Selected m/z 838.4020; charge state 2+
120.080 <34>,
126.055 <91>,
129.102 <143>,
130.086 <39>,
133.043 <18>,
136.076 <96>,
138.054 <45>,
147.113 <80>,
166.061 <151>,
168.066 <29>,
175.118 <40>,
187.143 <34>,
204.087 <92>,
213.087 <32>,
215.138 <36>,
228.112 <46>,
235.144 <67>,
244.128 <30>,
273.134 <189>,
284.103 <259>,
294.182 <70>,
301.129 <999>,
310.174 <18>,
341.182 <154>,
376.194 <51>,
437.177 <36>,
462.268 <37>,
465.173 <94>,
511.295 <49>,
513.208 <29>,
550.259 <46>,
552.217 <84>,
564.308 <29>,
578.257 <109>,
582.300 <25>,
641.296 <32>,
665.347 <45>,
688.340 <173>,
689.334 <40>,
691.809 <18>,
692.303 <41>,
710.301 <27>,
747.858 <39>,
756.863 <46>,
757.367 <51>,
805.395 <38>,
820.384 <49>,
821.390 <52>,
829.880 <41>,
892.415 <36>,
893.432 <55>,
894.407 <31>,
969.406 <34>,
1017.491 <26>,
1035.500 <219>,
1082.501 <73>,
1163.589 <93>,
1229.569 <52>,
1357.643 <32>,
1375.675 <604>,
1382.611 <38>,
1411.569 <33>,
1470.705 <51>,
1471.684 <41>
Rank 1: YHPDKPTGDEELFK
How sure: 99%
Elemental formula: C76H110N18O25 | Monoisotopic mass: 1674.7890 Da | Precursor error: +0.3 ppm | Bond coverage: 7 of 13 | From protein: Chaperone protein DnaJ subfamily A (GL50803_009808, A8BQU9) | Residues: 33-46
Fragment ions: 120.080 = F immonium | 129.102 = y1-H2O | 130.086 = y1-NH3 | 136.076 = Y immonium | 147.113 = y1 | 213.087 = internal-PD | 244.128 = internal-DK | 273.134 = a2 | 294.182 = y2 | 301.129 = b2 | 341.182 = internal-PDK | 513.208 = b4 | 582.300 = y10²⁺ | 641.296 = b5 | 665.347 = y5 | 688.340 = y12²⁺ | 691.809 = b12²⁺ | 747.858 = y13-H2O²⁺ | 756.863 = y13²⁺ | 757.367 = y13²⁺+i | 820.384 = y7-NH3 | 821.390 = b7-H2O | 829.880 = p-NH3²⁺ | 1017.491 = y9-H2O | 1035.500 = y9 | 1163.589 = y10 | 1357.643 = y12-H2O | 1375.675 = y12 | 1382.611 = b12

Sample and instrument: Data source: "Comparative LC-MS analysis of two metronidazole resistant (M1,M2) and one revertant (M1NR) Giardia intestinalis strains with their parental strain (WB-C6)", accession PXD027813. Material from Giardia lamblia ATCC 50803 was analysed. Enzyme: trypsin. The instrument in this experiment was Q Exactive Plus; ions were fragmented by HCD.